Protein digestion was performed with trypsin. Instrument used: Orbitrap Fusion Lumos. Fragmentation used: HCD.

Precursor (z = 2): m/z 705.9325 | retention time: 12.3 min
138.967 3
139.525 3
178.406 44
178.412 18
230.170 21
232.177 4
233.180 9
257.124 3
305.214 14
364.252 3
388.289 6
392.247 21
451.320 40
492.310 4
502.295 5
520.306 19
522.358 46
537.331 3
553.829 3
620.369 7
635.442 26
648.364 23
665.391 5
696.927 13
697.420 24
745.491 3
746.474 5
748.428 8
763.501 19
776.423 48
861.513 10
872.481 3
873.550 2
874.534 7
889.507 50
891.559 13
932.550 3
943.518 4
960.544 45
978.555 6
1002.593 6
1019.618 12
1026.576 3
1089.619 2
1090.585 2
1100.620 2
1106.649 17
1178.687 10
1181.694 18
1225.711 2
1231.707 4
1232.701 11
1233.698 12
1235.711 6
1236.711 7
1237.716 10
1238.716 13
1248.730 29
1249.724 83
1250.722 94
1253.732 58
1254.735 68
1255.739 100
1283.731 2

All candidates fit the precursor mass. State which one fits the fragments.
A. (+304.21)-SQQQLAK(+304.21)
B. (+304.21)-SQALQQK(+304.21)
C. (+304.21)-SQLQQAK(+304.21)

A fits best.

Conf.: secure
Fragment matches: 451.32 [y1] | 522.36 [y2] | 635.44 [y3] | 763.50 [y4] | 891.56 [y5] | 1019.62 [y6] | 392.25 [b1] | 520.31 [b2] | 648.36 [b3] | 776.42 [b4] | 889.51 [b5] | 960.54 [b6] | 745.49 [y4-H2O] | 746.47 [y4-NH3] | 874.53 [y5-NH3] | 1002.59 [y6-NH3] | 502.30 [b2-H2O] | 872.48 [b5-NH3] | 943.52 [b6-NH3] | 364.25 [a1] | 492.31 [a2] | 620.37 [a3] | 748.43 [a4] | 861.51 [a5] | 932.55 [a6] | 696.93 [prec-H2O++] | 697.42 [prec-NH3++] | 305.21 [whole tag]